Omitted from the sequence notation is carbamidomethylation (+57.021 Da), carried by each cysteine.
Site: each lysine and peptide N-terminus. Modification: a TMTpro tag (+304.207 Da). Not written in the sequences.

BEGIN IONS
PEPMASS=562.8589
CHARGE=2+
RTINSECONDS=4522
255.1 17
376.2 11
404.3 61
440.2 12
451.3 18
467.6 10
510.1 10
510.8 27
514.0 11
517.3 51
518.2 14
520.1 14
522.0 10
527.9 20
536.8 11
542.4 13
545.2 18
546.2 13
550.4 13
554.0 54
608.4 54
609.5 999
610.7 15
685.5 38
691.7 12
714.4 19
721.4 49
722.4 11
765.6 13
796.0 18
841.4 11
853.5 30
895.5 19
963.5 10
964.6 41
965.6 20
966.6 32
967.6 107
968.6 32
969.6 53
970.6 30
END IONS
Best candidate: VLPAPAPR (confidence 90%)
Calculated monoisotopic mass: 1123.7038 Da
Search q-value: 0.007
Protein: Protein MCM10 homolog (MCM10, Q7L590)
Residues: 100-107
Measured neutral mass: 1123.703 Da
Order not shown by the fragments: P3-A4, P5-A6, P7-R8
Ions assigned: b1 404.3, b2 517.3, b2 iso1 518.2, prec-H2O 2+ 554.0, y6 608.4, b4 685.5, y7 721.4, y7 iso1 722.4, b6 853.5

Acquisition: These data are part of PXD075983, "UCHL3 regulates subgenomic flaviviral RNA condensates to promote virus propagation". This one is from Homo sapiens. Conditions of this sample: strain: HEK293; material: streptavidin pulldown of cell lysate; extract: biotinylated proteins (BASU proximity labelling, streptavidin enrichment); mixed conditions: ZIKV sfRNA-BoxB or control RNA motif, Zika virus or mock infection. Protein cleavage by trypsin. Acquired on Q Exactive HF with CID. Fragment tolerance: 0.5 m/z.